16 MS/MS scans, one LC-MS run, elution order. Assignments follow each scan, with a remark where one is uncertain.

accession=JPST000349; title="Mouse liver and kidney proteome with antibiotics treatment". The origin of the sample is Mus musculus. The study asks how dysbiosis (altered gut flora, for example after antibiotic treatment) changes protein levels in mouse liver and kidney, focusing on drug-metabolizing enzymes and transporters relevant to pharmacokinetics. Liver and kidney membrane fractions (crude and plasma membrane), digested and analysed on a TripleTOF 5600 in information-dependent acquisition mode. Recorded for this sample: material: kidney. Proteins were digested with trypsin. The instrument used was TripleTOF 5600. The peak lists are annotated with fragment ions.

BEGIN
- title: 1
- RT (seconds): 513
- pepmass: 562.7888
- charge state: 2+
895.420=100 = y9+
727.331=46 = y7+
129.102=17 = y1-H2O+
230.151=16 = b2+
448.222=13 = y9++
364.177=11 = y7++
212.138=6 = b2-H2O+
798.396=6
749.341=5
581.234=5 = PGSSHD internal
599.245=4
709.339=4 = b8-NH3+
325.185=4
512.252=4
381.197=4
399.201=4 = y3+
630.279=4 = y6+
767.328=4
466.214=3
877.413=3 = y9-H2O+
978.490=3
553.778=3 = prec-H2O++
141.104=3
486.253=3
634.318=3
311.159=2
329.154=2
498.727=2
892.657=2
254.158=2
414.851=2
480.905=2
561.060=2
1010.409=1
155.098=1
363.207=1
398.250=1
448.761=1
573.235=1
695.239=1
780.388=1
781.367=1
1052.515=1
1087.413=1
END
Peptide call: TKPAPGSSHDK (strong, 90%)
Elemental formula: C47H77N15O17 | Source protein: Solute carrier family 13 member 1 (Slc13a1, Q9JHI4) | Organism: Mus musculus | Precursor neutral mass: 1123.563 Da

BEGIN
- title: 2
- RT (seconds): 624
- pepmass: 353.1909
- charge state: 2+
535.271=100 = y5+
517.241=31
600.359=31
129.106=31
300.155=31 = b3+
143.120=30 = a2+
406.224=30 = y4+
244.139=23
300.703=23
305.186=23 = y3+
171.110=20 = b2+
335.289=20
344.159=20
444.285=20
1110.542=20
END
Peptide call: GIETTGK (strong, 90%)
Elemental formula: C29H52N8O12 | Precursor neutral mass: 704.367 Da

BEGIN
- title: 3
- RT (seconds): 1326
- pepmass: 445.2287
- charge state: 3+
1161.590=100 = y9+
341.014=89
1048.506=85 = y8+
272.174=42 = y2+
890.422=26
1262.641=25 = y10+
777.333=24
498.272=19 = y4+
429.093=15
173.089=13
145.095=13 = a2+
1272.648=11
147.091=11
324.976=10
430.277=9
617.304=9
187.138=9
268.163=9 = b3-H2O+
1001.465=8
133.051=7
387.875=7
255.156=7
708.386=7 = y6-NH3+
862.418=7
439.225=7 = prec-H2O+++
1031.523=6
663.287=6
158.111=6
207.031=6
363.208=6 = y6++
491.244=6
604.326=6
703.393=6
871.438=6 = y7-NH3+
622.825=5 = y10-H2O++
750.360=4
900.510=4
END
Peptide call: ATLC[Carbamidomethyl]YARPEPR (very strong, 99%)
Elemental formula: C57H92N18O17S | Source protein: Sodium-dependent phosphate transport protein 2A (Slc34a1, Q60825) | Organism: Mus musculus | Precursor neutral mass: 1332.664 Da

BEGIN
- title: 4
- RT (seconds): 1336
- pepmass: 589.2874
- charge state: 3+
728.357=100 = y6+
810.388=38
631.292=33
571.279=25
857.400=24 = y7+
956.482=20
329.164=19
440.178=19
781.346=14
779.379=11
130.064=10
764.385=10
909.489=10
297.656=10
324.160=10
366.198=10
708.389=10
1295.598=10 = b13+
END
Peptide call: KPGPGMNGAVEPC[Carbamidomethyl]AQPR (strong, 90%)
Elemental formula: C73H120N24O23S2 | Source protein: Na(+)/H(+) exchange regulatory cofactor NHE-RF3 (Pdzk1, Q9JIL4) | Organism: Mus musculus | Precursor neutral mass: 1764.840 Da

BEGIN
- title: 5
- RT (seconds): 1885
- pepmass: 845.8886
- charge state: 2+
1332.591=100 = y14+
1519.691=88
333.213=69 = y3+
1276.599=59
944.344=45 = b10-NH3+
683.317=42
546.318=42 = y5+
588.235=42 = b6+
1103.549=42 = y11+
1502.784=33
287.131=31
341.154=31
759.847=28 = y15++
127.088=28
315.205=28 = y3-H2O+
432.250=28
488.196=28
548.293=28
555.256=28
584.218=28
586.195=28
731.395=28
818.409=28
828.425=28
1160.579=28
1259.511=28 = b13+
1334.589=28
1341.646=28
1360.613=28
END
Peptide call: ATWGDGGDNSPSNVVSK (strong, 90%)
Elemental formula: C70H107N21O28 | Source protein: Synaptosomal-associated protein 23 (Snap23, O09044) | Organism: Mus musculus | Precursor neutral mass: 1689.763 Da

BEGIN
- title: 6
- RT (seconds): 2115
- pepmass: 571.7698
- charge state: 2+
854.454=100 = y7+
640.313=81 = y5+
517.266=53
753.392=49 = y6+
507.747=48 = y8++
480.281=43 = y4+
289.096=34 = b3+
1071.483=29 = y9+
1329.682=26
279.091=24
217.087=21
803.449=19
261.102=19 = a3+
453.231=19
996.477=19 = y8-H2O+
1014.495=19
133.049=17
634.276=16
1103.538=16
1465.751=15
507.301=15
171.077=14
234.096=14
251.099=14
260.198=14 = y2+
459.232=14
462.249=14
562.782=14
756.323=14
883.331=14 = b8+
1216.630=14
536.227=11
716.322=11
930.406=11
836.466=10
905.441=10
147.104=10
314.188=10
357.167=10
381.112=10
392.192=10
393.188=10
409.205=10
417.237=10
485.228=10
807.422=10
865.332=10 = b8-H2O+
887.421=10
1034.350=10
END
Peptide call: AGC[Carbamidomethyl]TLC[Carbamidomethyl]GYLK (very strong, 99%)
Elemental formula: C48H79N13O15S2 | Source protein: Sodium/glucose cotransporter 1 (Slc5a1, Q9QXI6) | Organism: Mus musculus | Precursor neutral mass: 1141.525 Da

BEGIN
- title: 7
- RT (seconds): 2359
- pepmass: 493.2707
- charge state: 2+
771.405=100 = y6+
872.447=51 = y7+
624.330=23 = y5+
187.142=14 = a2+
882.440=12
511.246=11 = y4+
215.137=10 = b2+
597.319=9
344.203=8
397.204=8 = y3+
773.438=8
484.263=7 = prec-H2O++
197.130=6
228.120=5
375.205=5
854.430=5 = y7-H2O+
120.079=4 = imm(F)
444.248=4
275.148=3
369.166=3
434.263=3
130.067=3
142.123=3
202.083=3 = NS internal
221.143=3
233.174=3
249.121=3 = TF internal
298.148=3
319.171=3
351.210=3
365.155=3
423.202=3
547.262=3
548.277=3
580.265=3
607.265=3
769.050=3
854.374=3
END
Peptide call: LTFLNSYK (very strong, 99%)
Elemental formula: C47H72N10O13 | Source protein: V-type proton ATPase 116 kDa subunit a 4 (Atp6v0a4, Q920R6) | Organism: Mus musculus | Precursor neutral mass: 984.527 Da

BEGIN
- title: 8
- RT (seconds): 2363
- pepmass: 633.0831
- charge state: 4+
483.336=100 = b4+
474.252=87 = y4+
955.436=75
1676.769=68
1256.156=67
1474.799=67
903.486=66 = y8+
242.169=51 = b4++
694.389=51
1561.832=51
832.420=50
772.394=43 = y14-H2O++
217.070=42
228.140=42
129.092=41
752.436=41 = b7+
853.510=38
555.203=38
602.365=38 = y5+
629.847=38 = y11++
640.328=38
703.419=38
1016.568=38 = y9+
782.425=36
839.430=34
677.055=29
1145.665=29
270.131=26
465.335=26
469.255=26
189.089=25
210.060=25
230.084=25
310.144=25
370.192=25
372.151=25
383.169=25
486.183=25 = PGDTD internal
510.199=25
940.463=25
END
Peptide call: KLQIPGDTDSSEIELAETKPTEK (strong, 90%)
Elemental formula: C108H181N27O42 | Source protein: Solute carrier organic anion transporter family member 1A6 (Slco1a6, Q99J94) | Organism: Mus musculus | Precursor neutral mass: 2528.303 Da

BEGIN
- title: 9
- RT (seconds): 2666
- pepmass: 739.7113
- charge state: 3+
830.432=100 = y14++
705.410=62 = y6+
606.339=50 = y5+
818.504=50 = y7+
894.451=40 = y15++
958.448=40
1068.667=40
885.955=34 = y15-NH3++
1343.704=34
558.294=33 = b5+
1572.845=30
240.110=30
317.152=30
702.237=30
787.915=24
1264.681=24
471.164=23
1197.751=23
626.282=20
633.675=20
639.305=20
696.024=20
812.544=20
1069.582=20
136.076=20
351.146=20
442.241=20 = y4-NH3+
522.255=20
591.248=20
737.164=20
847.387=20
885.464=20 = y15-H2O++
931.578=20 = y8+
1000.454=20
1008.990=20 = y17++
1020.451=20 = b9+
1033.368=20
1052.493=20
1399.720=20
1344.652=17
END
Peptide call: LSTQQSC[Carbamidomethyl]NTEHLIVFNGIR (strong, 90%)
Elemental formula: C94H153N29O31S | Source protein: Cubilin (Cubn, Q9JLB4) | Organism: Mus musculus | Precursor neutral mass: 2216.112 Da

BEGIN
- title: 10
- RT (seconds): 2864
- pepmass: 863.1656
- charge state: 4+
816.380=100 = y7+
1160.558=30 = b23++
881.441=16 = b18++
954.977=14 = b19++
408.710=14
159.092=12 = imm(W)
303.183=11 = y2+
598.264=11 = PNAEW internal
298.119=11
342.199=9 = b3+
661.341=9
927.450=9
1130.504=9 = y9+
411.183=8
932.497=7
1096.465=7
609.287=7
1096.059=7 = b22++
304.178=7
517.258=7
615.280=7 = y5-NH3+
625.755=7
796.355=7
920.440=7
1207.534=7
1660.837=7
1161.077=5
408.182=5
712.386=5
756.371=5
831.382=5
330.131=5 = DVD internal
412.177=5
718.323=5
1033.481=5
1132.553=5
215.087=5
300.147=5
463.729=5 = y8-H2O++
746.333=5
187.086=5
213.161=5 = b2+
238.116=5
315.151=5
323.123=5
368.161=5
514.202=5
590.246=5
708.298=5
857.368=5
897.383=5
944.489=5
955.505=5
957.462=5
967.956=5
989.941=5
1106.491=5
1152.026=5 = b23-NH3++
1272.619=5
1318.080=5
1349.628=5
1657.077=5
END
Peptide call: VLEVASGSGQHAAHFAQAFPNAEWQPSDVDQR (strong, 90%)
Elemental formula: C151H221N45O49 | Source protein: Methyltransferase-like 26 (Mettl26, Q9DCS2) | Organism: Mus musculus | Precursor neutral mass: 3448.633 Da

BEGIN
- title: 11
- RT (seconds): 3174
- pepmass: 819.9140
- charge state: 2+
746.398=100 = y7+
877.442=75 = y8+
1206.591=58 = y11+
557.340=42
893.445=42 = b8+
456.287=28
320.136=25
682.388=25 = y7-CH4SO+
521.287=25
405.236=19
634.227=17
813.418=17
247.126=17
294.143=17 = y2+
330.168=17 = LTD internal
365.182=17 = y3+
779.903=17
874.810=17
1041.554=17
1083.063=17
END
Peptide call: GVYLTDIMPQGVAM[Oxidation]K (strong, 90%)
Elemental formula: C72H119N17O22S2 | Source protein: Na(+)/H(+) exchange regulatory cofactor NHE-RF3 (Pdzk1, Q9JIL4) | Organism: Mus musculus | Precursor neutral mass: 1637.813 Da

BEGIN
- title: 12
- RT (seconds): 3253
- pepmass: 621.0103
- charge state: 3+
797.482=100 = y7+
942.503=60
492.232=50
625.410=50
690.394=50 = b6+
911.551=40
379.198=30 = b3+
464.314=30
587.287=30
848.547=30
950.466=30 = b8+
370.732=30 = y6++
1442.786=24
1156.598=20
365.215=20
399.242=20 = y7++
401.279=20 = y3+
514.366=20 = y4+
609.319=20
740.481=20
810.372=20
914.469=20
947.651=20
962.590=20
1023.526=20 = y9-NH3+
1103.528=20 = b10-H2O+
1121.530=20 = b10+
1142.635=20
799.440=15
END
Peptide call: QLHIPTMENGPELILR (strong, 90%)
Elemental formula: C82H137N23O24S | Source protein: Branched-chain-amino-acid aminotransferase, mitochondrial (Bcat2, O35855) | Organism: Mus musculus | Precursor neutral mass: 1860.009 Da

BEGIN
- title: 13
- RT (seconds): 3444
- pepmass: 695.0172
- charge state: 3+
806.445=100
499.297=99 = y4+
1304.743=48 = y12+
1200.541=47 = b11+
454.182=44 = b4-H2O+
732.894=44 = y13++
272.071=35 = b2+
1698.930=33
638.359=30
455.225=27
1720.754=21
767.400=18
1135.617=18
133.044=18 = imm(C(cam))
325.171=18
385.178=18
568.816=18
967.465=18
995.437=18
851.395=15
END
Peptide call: [Gln->pyro-Glu]-QC[Carbamidomethyl]LSFC[Carbamidomethyl]PAGVPIRDPNIR (strong, 90%)
Elemental formula: C90H143N27O26S2 | Source protein: Lymphocyte antigen 6C1 (Ly6c1, P0CW02) | Organism: Mus musculus | Precursor neutral mass: 2082.030 Da

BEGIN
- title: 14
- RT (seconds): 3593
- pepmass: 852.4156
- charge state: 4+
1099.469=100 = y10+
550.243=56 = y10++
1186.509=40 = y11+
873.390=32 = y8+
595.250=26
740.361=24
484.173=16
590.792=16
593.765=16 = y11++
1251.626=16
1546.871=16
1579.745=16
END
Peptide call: LSAEDLDAPGSPNSHIVYQLLSPEPEEGAENK (weak, 60%)
Precursor neutral mass: 3405.633 Da

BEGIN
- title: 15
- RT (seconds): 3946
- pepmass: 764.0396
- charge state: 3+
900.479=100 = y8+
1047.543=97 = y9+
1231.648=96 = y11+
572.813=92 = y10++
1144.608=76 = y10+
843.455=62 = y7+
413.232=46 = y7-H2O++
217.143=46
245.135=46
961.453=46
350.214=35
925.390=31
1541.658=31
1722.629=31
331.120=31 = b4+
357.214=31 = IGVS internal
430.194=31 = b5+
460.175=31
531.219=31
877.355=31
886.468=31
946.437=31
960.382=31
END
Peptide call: SGADVNMDIGVSPFGPETIIDR (strong, 90%)
Elemental formula: C98H156N26O35S | Source protein: Low-density lipoprotein receptor-related protein 2 (Lrp2, A2ARV4) | Organism: Mus musculus | Precursor neutral mass: 2289.097 Da

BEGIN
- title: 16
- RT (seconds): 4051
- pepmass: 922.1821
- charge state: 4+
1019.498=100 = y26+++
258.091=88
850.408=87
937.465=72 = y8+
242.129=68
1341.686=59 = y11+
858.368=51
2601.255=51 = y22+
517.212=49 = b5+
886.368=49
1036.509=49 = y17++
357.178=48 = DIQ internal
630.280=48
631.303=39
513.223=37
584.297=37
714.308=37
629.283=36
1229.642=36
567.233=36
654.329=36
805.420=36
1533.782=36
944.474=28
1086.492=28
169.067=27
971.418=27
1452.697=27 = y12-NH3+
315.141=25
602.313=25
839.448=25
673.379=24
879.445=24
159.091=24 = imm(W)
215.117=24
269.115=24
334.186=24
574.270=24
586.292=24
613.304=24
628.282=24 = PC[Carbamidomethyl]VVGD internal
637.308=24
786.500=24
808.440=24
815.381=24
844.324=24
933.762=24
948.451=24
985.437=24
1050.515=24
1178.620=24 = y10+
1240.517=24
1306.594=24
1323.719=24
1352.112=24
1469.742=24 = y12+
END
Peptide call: GQMEAIPC[Carbamidomethyl]VVGDEEVWTSDIQYQLSPFNHAHK (weak, 60%)
Precursor neutral mass: 3684.699 Da